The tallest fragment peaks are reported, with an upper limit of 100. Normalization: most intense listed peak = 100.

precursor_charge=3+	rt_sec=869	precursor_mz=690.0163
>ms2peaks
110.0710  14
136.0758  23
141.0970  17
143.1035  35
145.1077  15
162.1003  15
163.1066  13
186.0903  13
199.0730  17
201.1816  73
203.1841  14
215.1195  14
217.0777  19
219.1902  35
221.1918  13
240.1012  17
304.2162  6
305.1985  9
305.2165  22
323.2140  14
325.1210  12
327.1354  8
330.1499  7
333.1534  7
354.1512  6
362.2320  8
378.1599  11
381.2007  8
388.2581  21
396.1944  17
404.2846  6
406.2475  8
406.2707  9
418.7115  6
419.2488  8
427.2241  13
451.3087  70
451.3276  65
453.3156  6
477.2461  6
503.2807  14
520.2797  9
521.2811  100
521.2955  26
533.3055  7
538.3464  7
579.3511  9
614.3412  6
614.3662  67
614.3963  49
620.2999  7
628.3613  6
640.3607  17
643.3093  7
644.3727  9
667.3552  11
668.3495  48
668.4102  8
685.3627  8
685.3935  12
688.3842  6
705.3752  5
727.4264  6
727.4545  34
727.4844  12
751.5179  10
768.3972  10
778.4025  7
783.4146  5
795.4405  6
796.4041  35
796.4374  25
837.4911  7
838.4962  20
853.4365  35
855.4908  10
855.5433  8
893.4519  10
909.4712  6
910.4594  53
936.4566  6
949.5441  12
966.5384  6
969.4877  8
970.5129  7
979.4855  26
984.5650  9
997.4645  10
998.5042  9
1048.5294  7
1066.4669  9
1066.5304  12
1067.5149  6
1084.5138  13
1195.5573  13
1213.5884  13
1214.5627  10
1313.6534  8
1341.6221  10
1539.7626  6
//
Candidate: [iTRAQ8plex]-TDFQGGSSEQLYK[iTRAQ8plex], probability 99%
Formula: C77[13C]14H142N22[15N]2O30
Calculated mass: 2067.0734 Da
Mass error: -22.4 ppm
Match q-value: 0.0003
Measured neutral mass: 2067.027 Da
Order not shown by the fragments: T1-D2, E9-Q10
Marked peaks: immonium Y (136.0758), internal FQG (333.1534), y1 (451.3087), b2-H2O (503.2807), b2 (521.2811), y2 (614.3662), a3 (640.3607), b3 (668.3495), y3 (727.4545), b4-H2O (778.4025), b4 (796.4041), y4-NH3 (838.4962), b5 (853.4365), b6 (910.4594), y5-H2O (966.5384), a7 (969.4877), b7-H2O (979.4855), y5 (984.5650), b7 (997.4645), b8-H2O (1066.5304), b8-NH3 (1067.5149), b8 (1084.5138), b9-H2O (1195.5573), b10 (1341.6221)

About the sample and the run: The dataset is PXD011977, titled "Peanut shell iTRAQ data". Sample species: Arachis hypogaea. Sample conditions: run type: fraction series; material: shell; extract: high-pH reversed-phase peptide fraction; itraq channels: mixed treatment conditions. Protease: trypsin. Data were collected on TripleTOF 5600.